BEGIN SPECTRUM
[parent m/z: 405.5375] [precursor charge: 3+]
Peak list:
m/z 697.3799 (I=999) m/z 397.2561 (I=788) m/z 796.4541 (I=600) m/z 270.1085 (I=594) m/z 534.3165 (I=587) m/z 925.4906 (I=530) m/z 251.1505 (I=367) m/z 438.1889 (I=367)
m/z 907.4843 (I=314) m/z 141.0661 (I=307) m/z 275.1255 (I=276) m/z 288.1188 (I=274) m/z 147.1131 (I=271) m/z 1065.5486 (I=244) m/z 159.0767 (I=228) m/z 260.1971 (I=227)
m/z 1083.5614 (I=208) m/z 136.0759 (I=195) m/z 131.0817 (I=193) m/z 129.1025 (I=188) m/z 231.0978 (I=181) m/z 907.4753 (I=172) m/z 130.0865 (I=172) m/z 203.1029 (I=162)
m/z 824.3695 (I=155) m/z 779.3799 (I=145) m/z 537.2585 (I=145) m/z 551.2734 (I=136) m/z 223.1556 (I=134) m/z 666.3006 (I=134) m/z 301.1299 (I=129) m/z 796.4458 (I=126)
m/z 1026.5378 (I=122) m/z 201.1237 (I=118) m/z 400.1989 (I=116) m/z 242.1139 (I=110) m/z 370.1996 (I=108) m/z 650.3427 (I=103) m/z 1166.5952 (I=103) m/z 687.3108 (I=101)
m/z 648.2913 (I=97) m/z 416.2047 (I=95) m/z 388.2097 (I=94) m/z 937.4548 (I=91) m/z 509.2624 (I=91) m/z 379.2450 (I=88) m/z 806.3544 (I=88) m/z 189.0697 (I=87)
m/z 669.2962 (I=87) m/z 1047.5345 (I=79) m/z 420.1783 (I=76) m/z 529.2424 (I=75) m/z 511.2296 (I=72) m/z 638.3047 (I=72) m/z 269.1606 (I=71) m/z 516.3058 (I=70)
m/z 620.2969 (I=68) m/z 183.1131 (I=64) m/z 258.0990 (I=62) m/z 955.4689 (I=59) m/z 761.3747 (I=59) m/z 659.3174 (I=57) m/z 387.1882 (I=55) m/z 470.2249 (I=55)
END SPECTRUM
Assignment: MGTEVYHHLK [99%]
Mods: none; Intensity explained: 57%; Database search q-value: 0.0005; Residues the ladder does not order: none
Annotated peaks: 129.1025 y1-H2O, 130.0865 y1-NH3, 136.0759 immonium Y, 147.1131 y1, 189.0697 b2, 260.1971 y2, 270.1085 internal-GTE-H2O, 288.1188 internal-GTE, 379.2450 y3-H2O, 387.1882 internal-GTEV, 388.2097 internal-HHL, 397.2561 y3, 400.1989 internal-VYH, 438.1889 internal-YHH, 516.3058 y4-H2O, 529.2424 internal-EVYH, 534.3165 y4, 537.2585 internal-VYHH, 551.2734 internal-YHHL, 697.3799 y5, 796.4458 y6, 907.4753 y7-H2O, 925.4906 y7, 1026.5378 y8, 1065.5486 y9-H2O, 1083.5614 y9

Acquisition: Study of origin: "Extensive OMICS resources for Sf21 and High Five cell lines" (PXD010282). The study covers Spodoptera frugiperda and Trichoplusia ni. Conditions of this sample: strain: High Five; material: cells; extract: tryptic peptides, high pH reversed-phase prefractionated; method: MaxQuant Andromeda peak list, HCD FTMS. The protease here was trypsin. Fragment m/z values are singly charged equivalents where a charge could be assigned, and as recorded otherwise.